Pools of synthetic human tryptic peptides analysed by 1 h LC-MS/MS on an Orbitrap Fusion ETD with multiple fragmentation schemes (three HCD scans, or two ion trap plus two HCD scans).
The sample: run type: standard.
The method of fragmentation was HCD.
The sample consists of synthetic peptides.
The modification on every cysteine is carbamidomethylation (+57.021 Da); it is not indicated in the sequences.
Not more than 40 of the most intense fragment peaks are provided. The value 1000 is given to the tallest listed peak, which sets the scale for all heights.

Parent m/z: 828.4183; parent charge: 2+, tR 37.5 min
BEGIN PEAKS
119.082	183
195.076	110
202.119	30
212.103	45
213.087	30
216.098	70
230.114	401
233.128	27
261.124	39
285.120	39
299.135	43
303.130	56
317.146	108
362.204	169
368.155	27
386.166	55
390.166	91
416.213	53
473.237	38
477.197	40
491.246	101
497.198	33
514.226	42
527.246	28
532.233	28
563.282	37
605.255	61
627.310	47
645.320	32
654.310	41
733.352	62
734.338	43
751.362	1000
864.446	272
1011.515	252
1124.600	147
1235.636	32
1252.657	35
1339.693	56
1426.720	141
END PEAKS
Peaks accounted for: 202.119 (a2), 212.103 (b2-H2O), 213.087 (b2-NH3), 216.098 (internal QS), 230.114 (b2), 233.128 (internal PY-CO), 261.124 (internal PY), 285.120 (internal QSS-H2O), 299.135 (b3-H2O), 303.130 (internal QSS), 317.146 (b3), 362.204 (y3), 386.166 (b4-H2O), 390.166 (internal PYE), 416.213 (internal SSQL), 473.237 (y4-H2O), 477.197 (internal PYES), 491.246 (y4), 514.226 (b5-H2O), 532.233 (b5), 605.255 (internal PYESQ), 627.310 (b6-H2O), 645.320 (b6), 654.310 (y5), 733.352 (y6-H2O), 734.338 (y6-NH3), 751.362 (y6), 864.446 (y7), 1011.515 (y8), 1124.600 (y9), 1235.636 (y10-NH3), 1252.657 (y10), 1339.693 (y11), 1426.720 (y12)
Putative IDs:
#1 TQSSQLFLPYESQK (very strong)
Modifications: none
Bonds covered: 10 of 13
Order not shown by the fragments: T1-Q2, S12-K14